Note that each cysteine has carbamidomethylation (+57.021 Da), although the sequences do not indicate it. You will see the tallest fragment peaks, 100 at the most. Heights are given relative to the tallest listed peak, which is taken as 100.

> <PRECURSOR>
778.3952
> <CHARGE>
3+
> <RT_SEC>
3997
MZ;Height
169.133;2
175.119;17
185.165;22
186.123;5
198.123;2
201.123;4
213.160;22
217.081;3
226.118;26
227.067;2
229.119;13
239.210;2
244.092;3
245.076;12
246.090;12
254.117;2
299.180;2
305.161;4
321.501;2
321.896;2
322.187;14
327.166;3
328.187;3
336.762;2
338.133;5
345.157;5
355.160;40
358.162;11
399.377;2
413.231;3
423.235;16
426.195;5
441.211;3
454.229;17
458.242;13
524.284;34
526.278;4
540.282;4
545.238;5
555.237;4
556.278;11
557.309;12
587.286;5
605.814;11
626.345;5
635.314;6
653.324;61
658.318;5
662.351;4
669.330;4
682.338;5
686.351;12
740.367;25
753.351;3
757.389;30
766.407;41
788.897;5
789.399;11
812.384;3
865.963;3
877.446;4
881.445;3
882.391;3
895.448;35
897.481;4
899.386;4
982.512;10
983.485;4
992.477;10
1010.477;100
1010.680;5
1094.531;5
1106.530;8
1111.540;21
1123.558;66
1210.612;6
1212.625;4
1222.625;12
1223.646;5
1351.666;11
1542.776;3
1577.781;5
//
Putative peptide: VLMNVEAPQEVIDELETTFR [99%]
Mods: none
Calculated mass: 2332.1621 Da
Precursor mass error: +0.7 ppm
Share of listed intensity explained: 84%
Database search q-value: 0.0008
Measured neutral mass: 2332.164 Da
Order not shown by the fragments: V1-L2, M3-N4
Marked peaks:
175.119 → y1
185.165 → a2
198.123 → int PQ-28
201.123 → int VE-28
213.160 → b2
217.081 → int DE-28
226.118 → int PQ
227.067 → int DE-18
229.119 → int VE
245.076 → int DE
246.090 → int MN
305.161 → y2-17
322.187 → y2
327.166 → y5(2+)
328.187 → int VID
345.157 → int MNV
355.160 → int PQE
358.162 → int IDE
423.235 → y3
426.195 → int EAPQ
441.211 → b4-17
454.229 → int PQEV
458.242 → b4
524.284 → y4
540.282 → b5-17
557.309 → b5
635.314 → y5-18
653.324 → y5
669.330 → b6-17
682.338 → int PQEVID
686.351 → b6
740.367 → y12(2+)
757.389 → b7
766.407 → y6
788.897 → y13(2+)
877.446 → y7-18
895.448 → y7
982.512 → b9
992.477 → y8-18
1010.477 → y8
1094.531 → b10-17
1106.530 → y9-17
1111.540 → b10
1123.558 → y9
1210.612 → b11
1222.625 → y10
1351.666 → y11

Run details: Conditions of this sample: method: data-dependent acquisition. The digesting enzyme was trypsin. Acquired with HCD fragmentation.